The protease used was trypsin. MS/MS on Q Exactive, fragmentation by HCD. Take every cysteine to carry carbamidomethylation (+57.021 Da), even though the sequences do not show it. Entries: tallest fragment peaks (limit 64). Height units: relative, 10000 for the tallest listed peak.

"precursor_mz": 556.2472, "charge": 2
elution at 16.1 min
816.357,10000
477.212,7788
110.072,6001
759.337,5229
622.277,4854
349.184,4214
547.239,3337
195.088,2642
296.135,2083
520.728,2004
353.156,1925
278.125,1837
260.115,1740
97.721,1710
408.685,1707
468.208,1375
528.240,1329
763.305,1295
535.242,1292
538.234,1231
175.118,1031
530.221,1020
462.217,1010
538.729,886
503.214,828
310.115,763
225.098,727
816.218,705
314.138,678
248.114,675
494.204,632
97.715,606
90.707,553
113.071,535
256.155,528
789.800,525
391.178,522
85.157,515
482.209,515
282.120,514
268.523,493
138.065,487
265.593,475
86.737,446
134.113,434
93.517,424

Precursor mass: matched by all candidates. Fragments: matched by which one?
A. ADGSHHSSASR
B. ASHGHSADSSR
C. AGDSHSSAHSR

Candidate B: ASHGHSADSSR. Matched b and y ions by option: 2 for A, 12 for B and 2 for C.

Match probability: 0.99
Explained peaks: {"110.072": "immonium H", "175.118": "y1", "195.088": "int HG", "225.098": "int SH", "278.125": "b3-H2O", "282.120": "int SHG", "296.135": "b3", "349.184": "y3", "353.156": "b4", "408.685": "y8++", "468.208": "y9-H2O++", "477.212": "y9++", "520.728": "y10++", "535.242": "y5", "547.239": "parent-H2O++", "622.277": "y6", "759.337": "y7", "763.305": "b8", "816.357": "y8"}